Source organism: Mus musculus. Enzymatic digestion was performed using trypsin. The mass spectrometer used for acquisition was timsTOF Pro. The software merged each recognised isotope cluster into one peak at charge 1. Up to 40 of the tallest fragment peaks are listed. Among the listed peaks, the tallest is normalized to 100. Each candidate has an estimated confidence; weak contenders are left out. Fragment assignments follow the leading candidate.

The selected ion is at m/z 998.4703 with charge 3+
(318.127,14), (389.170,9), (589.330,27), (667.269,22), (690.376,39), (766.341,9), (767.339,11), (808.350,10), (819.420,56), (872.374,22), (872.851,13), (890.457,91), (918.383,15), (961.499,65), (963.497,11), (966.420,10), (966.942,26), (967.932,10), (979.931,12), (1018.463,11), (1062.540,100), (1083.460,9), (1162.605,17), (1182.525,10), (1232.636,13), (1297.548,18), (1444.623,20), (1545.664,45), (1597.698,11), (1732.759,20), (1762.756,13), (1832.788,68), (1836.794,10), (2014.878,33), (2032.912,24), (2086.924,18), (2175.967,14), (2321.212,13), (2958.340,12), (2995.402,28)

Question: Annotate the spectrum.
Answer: y5 at 589.330, y6 at 690.376, y7 at 819.420, y8 at 890.457, y9 at 961.499, y10 at 1062.540, y12 at 1232.636, b6 at 667.269, b7 at 766.341, b10 at 1083.460, b11 at 1182.525, b12 at 1297.548, b13 at 1444.623, b14 at 1545.664, b17 at 1832.788, b18++ at 966.420, b19 at 2032.912, b16-H2O++ at 872.374, b19-H2O at 2014.878, int. TSE at 318.127

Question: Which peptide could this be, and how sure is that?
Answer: DAHDDIVTSEVDFTSEAVTAAETTEALR
Estimated probability: 0.99
Other candidates: none